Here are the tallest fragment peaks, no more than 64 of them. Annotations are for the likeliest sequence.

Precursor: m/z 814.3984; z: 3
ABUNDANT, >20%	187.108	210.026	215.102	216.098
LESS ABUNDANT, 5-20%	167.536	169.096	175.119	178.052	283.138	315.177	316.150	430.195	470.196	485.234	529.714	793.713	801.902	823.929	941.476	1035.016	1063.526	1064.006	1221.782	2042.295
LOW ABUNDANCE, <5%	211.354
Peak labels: 175.119 y1 +R | 823.929 y14(2+) | 1035.016 y18(2+) | 1063.526 y19(2+) +G | 215.102 b2 +DV | 316.150 b3 +T | 430.195 b5 +GG | 187.108 a2 | 169.096 int. PA | 216.098 int. TGG
Candidates, best first:
1) DVTGGMSFTSLPATKEMEERVR, 90%
PTMs: none
Calculated monoisotopic mass: 2440.1726 Da
Precursor error: +0.3 ppm
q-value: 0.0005
Protein match: Uncharacterized protein (LtaPh_3510900, A0A640KU04)
Species: Leishmania tarentolae
Precursor neutral mass: 2440.173 Da
Residues the ladder does not order: D1-V2, M6-F8, T9-V21

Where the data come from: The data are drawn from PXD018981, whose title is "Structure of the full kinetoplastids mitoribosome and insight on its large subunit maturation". Species listed for the study: Leishmania tarentolae and Trypanosoma cruzi cruzi. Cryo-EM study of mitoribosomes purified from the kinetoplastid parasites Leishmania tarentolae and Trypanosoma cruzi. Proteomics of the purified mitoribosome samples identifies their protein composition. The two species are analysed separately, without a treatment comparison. Peptides were produced with trypsin as the protease. Precursors were fragmented using HCD; instrument: Q Exactive.